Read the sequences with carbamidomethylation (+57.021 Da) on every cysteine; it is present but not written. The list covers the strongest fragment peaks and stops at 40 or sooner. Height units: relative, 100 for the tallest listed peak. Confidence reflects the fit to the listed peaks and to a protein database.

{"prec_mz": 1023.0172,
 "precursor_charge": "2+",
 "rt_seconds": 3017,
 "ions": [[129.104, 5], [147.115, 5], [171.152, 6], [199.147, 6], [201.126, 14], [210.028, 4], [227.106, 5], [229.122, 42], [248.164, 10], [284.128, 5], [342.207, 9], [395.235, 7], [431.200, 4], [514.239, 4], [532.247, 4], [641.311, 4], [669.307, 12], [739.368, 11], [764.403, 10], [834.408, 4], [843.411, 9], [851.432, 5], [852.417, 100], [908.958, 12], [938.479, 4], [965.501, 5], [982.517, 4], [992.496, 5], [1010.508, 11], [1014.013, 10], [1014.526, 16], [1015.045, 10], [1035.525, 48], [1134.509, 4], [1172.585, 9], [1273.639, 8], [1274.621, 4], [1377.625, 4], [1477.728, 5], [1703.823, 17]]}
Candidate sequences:
  DLLPEGFTHPSSPNGTFTK: 99%
Mods: none
Calculated monoisotopic mass: 2043.9902 Da
Precursor mass error: +14.5 ppm
Explained intensity: 86%
Protein: Isoleucine--tRNA ligase (ileS, A0A1D2JR27)
Peak annotations: {"y1-H2O+": 129.104, "y1+": 147.115, "a2+": 201.126, "internal PE": 227.106, "b2+": 229.122, "y2+": 248.164, "internal PEG": 284.128, "b3+": 342.207, "y3+": 395.235, "internal PEGF": 431.200, "internal PEGFT": 532.247, "internal PEGFTH": 669.307, "y14++": 739.368, "y7+": 764.403, "y8-NH3+": 834.408, "y16-H2O++": 843.411, "y8+": 851.432, "y16++": 852.417, "y17++": 908.958, "y9+": 938.479, "y18++": 965.501, "a9+": 982.517, "b9-H2O+": 992.496, "b9+": 1010.508, "parent-H2O++": 1014.013, "y10+": 1035.525, "y11+": 1172.585, "y12+": 1273.639, "y14+": 1477.728, "y16+": 1703.823}

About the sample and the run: Experimental condition: material: bacterial cells; medium: meat simulation medium; time: exponential growth phase. Proteins were subjected to digestion with trypsin. MS/MS on Q Exactive HF-X, fragmentation by HCD.